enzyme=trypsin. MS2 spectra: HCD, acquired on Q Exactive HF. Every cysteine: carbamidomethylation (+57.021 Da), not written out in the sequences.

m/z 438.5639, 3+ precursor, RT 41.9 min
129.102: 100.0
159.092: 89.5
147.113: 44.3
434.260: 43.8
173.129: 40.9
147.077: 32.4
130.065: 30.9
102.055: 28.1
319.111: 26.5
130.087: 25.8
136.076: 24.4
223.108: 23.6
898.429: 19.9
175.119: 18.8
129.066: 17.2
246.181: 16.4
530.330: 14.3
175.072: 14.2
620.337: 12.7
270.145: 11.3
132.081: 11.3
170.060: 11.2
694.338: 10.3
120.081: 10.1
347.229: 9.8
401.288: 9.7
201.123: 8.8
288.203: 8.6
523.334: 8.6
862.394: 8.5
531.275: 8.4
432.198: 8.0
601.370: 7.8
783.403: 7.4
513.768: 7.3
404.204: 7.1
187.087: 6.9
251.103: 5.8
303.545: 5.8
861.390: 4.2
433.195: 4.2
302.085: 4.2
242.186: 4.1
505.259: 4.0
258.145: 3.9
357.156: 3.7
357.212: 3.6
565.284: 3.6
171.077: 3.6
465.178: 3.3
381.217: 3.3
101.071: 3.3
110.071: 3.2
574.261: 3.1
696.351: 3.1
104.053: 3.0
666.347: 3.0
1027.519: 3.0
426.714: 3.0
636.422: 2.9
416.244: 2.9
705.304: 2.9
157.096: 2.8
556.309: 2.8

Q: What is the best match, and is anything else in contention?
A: SSLKDYWSTVK [99%]

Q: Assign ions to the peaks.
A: y1-H2O (129.102) | y1-NH3 (130.087) | imm. Y (136.076) | a2 (147.077) | y1 (147.113) | imm. W (159.092) | internal-SL-CO (173.129) | b2 (175.072) | internal-SL (201.123) | internal-LK (242.186) | y2 (246.181) | b3-H2O (270.145) | y3 (347.229) | internal-LKD (357.212) | b4 (416.244) | b7-NH3^2 (432.198) | y4 (434.260) | internal-DYW (465.178) | y8-NH3^2 (505.259) | y8^2 (513.768) | b5 (531.275) | y5 (620.337) | a6 (666.347) | b6 (694.338) | y6 (783.403) | b7-H2O (862.394) | y7 (898.429)